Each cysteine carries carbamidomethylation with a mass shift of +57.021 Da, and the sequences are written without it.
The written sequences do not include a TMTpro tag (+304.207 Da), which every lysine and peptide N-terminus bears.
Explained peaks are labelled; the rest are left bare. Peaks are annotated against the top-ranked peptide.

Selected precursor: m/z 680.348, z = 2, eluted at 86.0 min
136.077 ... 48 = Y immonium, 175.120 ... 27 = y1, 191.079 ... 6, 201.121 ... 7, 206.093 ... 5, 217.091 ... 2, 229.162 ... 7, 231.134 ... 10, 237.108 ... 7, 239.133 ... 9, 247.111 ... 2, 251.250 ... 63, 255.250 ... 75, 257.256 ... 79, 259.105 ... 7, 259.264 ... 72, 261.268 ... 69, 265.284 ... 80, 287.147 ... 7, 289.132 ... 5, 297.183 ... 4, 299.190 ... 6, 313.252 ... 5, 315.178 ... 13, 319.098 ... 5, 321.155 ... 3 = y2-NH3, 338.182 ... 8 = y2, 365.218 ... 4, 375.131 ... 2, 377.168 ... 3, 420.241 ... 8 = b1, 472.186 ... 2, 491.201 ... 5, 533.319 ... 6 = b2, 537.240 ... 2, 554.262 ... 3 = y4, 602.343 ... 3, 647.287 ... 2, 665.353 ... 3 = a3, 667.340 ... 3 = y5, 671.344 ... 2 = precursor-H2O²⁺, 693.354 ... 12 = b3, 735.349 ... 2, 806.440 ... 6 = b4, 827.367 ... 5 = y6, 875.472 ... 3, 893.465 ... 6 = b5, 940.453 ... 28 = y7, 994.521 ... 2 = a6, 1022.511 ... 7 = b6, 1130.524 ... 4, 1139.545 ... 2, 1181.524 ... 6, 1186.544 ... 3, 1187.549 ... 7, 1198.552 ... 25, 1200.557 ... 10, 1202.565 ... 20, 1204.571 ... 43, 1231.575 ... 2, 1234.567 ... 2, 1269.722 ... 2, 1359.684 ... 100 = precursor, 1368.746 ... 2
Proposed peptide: DICLSEYR - very high
Molecular formula: C52[13C]7H95N13[15N]2O19S; Matched intensity: 28%; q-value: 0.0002; Order not shown by the fragments: none

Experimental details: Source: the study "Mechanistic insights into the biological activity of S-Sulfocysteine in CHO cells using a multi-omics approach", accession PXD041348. The origin of the sample is Cricetulus griseus. Sample details: run type: fraction series; strain: CHO-K1 GS; material: cells; extract: tryptic peptides, high pH reversed-phase fraction; fraction: fraction 2. Proteins were digested with trypsin. Measurements were performed with timsTOF Pro as the instrument.